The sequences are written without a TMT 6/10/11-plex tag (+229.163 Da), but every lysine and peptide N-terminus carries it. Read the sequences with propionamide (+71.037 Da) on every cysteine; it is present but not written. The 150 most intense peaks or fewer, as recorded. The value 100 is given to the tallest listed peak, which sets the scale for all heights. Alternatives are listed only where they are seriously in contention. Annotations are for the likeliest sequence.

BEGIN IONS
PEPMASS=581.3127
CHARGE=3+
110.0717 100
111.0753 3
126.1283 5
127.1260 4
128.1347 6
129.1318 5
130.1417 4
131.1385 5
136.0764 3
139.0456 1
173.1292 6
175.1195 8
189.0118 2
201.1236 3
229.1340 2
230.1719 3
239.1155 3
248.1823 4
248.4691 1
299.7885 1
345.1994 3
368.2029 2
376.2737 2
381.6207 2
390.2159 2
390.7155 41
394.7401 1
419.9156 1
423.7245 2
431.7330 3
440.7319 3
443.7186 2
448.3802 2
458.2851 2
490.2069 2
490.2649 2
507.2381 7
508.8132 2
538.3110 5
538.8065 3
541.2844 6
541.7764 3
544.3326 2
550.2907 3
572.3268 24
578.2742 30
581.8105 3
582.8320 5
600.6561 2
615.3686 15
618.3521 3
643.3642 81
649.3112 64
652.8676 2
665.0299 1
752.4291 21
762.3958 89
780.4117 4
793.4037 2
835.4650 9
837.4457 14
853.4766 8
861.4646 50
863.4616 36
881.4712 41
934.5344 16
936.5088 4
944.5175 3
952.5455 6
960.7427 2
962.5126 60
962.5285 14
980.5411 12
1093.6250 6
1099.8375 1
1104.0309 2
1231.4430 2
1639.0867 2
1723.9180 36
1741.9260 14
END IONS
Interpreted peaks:
175.1195: y1 +R
507.2381: y4 +SCA
578.2742: y5 +A
649.3112: y6 +A
762.3958: y7 +L
861.4646: y8 +V
962.5126: y9 +T
550.2907: y10²⁺ +H
345.1994: b1 +D
458.2851: b2 +L
572.3268: b3 +N
643.3642: b4 +A
390.7155: b5²⁺ +H
881.4712: b6 +T
980.5411: b7 +V
1093.6250: b8 +L
618.3521: b10²⁺ +AA
490.2069: y4-NH3
541.2844: y10-H2O²⁺
541.7764: y10-NH3²⁺
863.4616: b6-H2O
962.5285: b7-H2O
538.3110: b8-H2O²⁺
652.8676: b11-H2O²⁺
544.3326: a3
615.3686: a4
853.4766: a6
952.5455: a7
1741.9260: precursor
173.1292: TV-CO internal
201.1236: TV internal
239.1155: HT internal
110.0717: Imm-H
230.1719: cleaved tag
126.1283: reporter
127.1260: reporter
128.1347: reporter
129.1318: reporter
130.1417: reporter
131.1385: reporter
111.0753: Imm-H M+1
Peptide: DLNAHTVLAASCAR [0.99]
Modifications: only the fixed ones
Chemical formula: C70[13C]4H125N22[15N]O23S
Precursor error: +1.1 ppm
Bond coverage: 11 of 13
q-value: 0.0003
From protein: Protein THEM6 (Them6, Q80ZW2)
Position in protein: 93-106
Residues the ladder does not order: S11-A13

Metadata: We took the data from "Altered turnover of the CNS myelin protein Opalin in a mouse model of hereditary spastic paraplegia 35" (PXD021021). Organism of origin: Mus musculus. Myelin purified from brain by sucrose gradient; acetone precipitation, DTT reduction, acrylamide alkylation, trypsin digestion, TMTsixplex labelling, OFFGEL fractionation (12 fractions), StageTip desalting; Easy-nLC C18 60 min gradient, Orbitrap Velos HCD top10. Sample conditions: material: brain myelin; mixed conditions: wild type and FA2H knockout at 6, 13 and 17 months. The sample was digested using trypsin. MS used: LTQ Orbitrap Velos. Where isotope peaks gave a fragment's charge, it was converted to its singly charged m/z.